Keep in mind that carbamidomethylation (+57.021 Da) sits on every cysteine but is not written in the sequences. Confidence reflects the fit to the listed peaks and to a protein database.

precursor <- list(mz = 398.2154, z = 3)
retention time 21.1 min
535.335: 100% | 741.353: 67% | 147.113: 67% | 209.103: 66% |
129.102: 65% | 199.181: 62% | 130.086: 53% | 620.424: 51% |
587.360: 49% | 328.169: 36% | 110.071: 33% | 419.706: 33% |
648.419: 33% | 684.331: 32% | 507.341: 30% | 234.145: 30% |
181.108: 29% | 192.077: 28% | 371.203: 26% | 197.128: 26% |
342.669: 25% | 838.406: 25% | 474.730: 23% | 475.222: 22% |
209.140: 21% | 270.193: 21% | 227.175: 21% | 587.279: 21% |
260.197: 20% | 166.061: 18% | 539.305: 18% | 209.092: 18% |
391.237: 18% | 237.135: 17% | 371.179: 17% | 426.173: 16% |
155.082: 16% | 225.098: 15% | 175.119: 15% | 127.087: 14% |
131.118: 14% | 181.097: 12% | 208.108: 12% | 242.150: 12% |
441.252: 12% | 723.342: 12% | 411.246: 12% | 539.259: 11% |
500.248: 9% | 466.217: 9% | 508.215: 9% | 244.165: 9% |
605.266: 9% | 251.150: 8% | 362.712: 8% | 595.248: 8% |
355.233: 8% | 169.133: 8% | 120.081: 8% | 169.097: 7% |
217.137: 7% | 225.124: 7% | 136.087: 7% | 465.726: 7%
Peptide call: LLQPGPSEHSK
Confidence: 99%
Next best: none close
Modifications: none; Formula: C52H85N15O17; Monoisotopic mass: 1191.6248 Da; Error: -0.3 ppm; Neutral mass: 1191.624 Da; Order taken from the database: none
Explained peaks: {"Imm-H": 110.071, "y1-H2O": 129.102, "y1-NH3": 130.086, "y1": 147.113, "a2": 199.181, "b2": 227.175, "y2": 234.145, "y6++": 342.669, "b3": 355.233, "y7++": 371.179, "y3": 371.203, "y8++": 419.706, "y9-H2O++": 474.730, "y9-NH3++": 475.222, "y4": 500.248, "y5": 587.279, "int(PGPSEH)": 605.266, "y6": 684.331, "y7-H2O": 723.342, "y7": 741.353, "y8": 838.406}

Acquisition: The biological material was derived from Homo sapiens. Sample conditions: clinical group: histologically normal; time: adult; material: retina; extract: basic reversed-phase peptide fractionation; method: basic reversed-phase fractionation, LTQ Orbitrap Elite; fraction: 06. Proteolytic enzyme: trypsin. Precursors were fragmented using HCD.